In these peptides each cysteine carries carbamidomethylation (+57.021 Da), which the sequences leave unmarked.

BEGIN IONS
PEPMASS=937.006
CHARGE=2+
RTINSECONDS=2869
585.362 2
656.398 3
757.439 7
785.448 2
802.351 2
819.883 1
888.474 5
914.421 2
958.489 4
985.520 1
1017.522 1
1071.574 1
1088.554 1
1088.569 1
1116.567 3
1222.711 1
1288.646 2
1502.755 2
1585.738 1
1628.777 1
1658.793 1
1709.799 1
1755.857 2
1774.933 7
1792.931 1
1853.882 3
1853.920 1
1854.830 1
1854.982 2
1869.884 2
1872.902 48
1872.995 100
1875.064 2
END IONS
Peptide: KEITLAEAEMPGLMAIR - 90%
Calculated monoisotopic mass: 1871.9849 Da; Share of listed intensity explained: 60%; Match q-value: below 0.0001; Protein's organism: Chryseobacterium nematophagum; Precursor neutral mass: 1871.997 Da
Identified fragments: precursor 1872.995, y7 757.439, y8 888.474, b6 656.398, b10 1116.567, b7 785.448, y12 1288.646, y14 1502.755, b5 585.362, y10 1088.554, y9 1017.522, a10 1088.569, b9 985.520

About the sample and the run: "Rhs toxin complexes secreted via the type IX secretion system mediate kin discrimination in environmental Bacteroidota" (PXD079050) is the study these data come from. Species sampled: Chryseobacterium nematophagum. Protein cleavage by trypsin. Instrument for these spectra: timsTOF HT.